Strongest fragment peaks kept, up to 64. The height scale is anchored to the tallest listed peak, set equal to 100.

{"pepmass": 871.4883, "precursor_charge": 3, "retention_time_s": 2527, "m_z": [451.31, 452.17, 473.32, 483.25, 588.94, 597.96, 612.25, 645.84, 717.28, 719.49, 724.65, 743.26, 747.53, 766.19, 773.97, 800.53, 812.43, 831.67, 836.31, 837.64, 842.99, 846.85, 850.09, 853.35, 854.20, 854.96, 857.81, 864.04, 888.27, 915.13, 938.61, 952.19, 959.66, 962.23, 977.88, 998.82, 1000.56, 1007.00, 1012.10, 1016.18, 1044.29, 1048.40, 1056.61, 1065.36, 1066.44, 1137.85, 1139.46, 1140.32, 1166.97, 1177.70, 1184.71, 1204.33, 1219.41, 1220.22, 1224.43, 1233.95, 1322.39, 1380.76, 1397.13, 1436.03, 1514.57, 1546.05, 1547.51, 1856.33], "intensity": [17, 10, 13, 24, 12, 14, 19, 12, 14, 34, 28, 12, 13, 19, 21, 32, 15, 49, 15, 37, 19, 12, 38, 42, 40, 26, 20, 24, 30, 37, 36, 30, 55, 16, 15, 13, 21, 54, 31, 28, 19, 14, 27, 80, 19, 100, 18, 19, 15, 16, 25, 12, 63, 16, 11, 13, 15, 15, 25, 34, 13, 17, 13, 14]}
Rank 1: AIQGIVIAPTRELAIQTQEELYR - 99%
PTMs: none | Chemical formula: C116H194N32O36 | Mass error: +3.7 ppm | Intensity explained: 19% | From protein: DEAD-box ATP-dependent RNA helicase CshA (cshA, A0A2T5IF61) | Observed mass: 2611.443 Da
Assignments: y3+ = 451.31, b5+ or b10++ = 483.25, b15++ = 773.97, y6+ = 837.64, y7+ = 938.61, y16++ = 959.66, y17++ = 1016.18, y18++ = 1065.36

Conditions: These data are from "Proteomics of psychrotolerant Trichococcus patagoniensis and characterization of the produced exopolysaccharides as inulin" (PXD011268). Organism of origin: Trichococcus patagoniensis. Cells lysed by French press; 40 µg protein run briefly on SDS gel, Coomassie stained, reduced and carbamidomethylated, cut into 4 slices, in-gel trypsin digestion; nanoLC–LTQ-Orbitrap XL MS/MS. Sample details: strain: DSM 18806T; material: cells; treatment: growth at 30 °C; extract: French press lysate, in-gel tryptic digest; fraction: gel slice b. Protease: trypsin. Fragmentation type: CID. The fragment scans are low resolution (about ±0.5 m/z).